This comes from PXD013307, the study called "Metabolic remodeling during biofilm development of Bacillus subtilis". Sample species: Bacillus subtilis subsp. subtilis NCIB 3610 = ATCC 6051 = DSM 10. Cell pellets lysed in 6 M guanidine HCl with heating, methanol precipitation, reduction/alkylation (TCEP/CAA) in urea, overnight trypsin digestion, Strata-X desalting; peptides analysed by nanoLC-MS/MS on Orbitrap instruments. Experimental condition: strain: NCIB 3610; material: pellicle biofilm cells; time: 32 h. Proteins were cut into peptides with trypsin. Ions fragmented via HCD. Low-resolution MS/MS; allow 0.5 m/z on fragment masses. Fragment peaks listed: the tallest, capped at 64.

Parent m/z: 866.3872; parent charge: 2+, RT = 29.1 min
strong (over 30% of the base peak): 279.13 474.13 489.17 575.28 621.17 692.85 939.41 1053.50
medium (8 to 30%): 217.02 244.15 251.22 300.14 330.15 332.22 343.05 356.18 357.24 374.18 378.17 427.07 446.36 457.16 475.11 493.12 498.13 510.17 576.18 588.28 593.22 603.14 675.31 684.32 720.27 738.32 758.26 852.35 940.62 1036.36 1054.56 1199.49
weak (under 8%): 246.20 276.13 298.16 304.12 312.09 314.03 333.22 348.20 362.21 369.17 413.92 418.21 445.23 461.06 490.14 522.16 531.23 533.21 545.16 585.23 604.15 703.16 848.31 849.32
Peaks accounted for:
m/z 276.13: y_2 +TR
m/z 474.13: y_4 +PT
m/z 575.28: y_5 +T
m/z 738.32: y_6 +Y
m/z 852.35: y_7 +N
m/z 939.41: y_8 +S
m/z 1053.50: y_9 +N
m/z 692.85: y_12++ +PAY
m/z 758.26: y_13++ +M
m/z 217.02: b_2 +ES
m/z 348.20: b_3 +M
m/z 445.23: b_4 +P
m/z 457.16: y_4-NH3
m/z 720.27: y_6-H2O
m/z 1036.36: y_9-NH3
m/z 1199.49: y_10-NH3
m/z 330.15: b_3-H2O
m/z 427.07: b_4-H2O
m/z 498.13: b_5-H2O
m/z 475.11: y_4 M+1
m/z 576.18: y_5 M+1
m/z 1054.56: y_9 M+1
Proposed peptide: ESMPAYNSNYTPTTR, confident, 99%
PTMs: none | Molecular formula: C73H110N20O27S | Calculated monoisotopic mass: 1730.7570 Da | Bond coverage: 10 of 14 | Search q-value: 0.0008 | From protein: SPbeta prophage-derived aminoglycoside N(3')-acetyltransferase-like protein YokD (yokD, O32003) | Protein positions: 95-109 | Organism: Bacillus subtilis | Order not fixed by the main ion series: E1-S2, A5-Y6, P12-T13, T14-R15